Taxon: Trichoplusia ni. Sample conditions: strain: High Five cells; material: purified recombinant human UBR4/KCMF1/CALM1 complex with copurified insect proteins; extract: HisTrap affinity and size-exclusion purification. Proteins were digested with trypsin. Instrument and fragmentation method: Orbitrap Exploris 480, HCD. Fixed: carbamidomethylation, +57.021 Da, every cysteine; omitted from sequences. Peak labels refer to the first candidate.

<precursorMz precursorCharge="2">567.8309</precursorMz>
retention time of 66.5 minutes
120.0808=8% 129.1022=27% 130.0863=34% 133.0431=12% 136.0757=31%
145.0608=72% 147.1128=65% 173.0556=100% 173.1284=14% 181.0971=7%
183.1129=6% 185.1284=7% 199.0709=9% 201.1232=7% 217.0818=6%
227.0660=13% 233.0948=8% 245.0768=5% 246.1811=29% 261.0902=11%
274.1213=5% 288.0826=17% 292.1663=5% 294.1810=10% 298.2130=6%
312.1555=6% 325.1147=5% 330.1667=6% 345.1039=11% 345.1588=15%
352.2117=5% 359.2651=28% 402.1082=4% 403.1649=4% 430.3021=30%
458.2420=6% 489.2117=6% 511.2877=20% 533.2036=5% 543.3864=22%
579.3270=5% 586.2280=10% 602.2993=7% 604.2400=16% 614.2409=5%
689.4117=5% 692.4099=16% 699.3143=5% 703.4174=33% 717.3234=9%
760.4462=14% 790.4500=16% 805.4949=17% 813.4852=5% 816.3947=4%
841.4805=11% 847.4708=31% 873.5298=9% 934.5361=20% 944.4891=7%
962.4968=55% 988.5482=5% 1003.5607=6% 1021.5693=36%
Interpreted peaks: y1 +K (147.1128), y2 +F (294.1810), y4 +RE (579.3270), y5 +L (692.4099), y6 +L (805.4949), y7 +E (934.5361), y8 +S (1021.5693), y8^2 (511.2877), b2 +LS (201.1232), b3 +E (330.1667), b7 (841.4805), b8 +F (988.5482), y1-H2O (129.1022), y1-NH3 (130.0863), y8-H2O (1003.5607), b2-H2O (183.1129), b3-H2O (312.1555), a2 (173.1284), a7 (813.4852), F immonium (120.0808)
Top hit: LSELLREFK (very strong)
Molecular formula: C52H87N13O15; Mass error: +2.5 ppm; Bonds covered: 7 of 8; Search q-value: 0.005; Measured neutral mass: 1133.647 Da; Order taken from the database: R6-E7